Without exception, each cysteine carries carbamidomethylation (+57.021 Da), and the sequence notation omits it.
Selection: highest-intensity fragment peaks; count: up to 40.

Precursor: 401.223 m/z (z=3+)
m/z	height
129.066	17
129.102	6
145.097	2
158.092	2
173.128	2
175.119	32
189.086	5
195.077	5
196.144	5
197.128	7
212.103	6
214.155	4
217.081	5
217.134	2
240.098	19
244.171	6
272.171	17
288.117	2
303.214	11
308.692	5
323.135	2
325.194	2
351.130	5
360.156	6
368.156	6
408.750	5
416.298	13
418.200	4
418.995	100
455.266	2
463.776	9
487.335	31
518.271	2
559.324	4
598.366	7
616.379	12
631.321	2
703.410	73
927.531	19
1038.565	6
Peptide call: EQQLSEALKR (99%)
PTMs: none | Formula: C50H88N16O18 | Theoretical neutral mass: 1200.6463 Da | Cleavages seen: 7 of 9 | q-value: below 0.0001 | From protein: BolA-like protein 3 (LOC113506588, A0A7E5WYF9) | Residues the ladder does not order: E1-Q3
What each peak is: 158.092 = y1-NH3+, 175.119 = y1+, 189.086 = internal SE-CO, 217.081 = internal SE, 240.098 = b2-H2O+, 244.171 = y4++, 288.117 = internal SEA, 303.214 = y2+, 308.692 = y5++, 368.156 = b3-H2O+, 408.750 = y7++, 416.298 = y3+, 463.776 = y8-H2O++, 487.335 = y4+, 598.366 = y5-H2O+, 616.379 = y5+, 703.410 = y6+, 927.531 = y8-NH3+

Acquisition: The study's record names Spodoptera frugiperda and Trichoplusia ni. Sample conditions: strain: High Five; material: cells; extract: tryptic peptides, high pH reversed-phase prefractionated; method: MaxQuant Andromeda peak list, HCD FTMS. For digestion, trypsin was used. Processing: isotope clusters collapsed and converted to charge 1; other peaks left as measured.